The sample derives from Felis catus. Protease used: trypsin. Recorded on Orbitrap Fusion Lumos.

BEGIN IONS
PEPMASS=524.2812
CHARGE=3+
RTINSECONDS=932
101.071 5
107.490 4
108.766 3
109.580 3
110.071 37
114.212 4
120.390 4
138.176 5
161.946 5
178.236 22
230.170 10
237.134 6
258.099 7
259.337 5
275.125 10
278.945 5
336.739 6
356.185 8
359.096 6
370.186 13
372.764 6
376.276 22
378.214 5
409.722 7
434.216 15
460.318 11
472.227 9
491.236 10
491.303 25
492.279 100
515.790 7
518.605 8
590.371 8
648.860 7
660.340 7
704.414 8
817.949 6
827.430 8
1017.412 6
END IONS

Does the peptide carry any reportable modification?
Yes (a TMT 6/10/11-plex tag on K11).

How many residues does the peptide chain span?
11 residues.

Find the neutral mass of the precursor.
1569.822 Da; that is (m/z − 1.00728) times 3.

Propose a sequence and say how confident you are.
* HHVLHDQNVDK[TMT6plex], 0.99

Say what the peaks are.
{"Imm-Q": 101.071, "Imm-H": 110.071, "tag ion": 230.170, "b2": 275.125, "b3-18": 356.185, "b6^2+": 370.186, "y1": 376.276, "b7^2+": 434.216, "b8^2+": 491.236, "y2": 491.303, "p-17^3+": 518.605, "y3": 590.371, "y9^2+": 648.860, "y4": 704.414}

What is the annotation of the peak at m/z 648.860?
The signal at m/z 648.860 corresponds to y9^2+, namely the last 9 residues (VLHDQNVDK), charge 2+.

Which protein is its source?
2-oxoglutarate dehydrogenase complex component E1 (OGDH, A0ABI7XWC9), residues 879 to 889.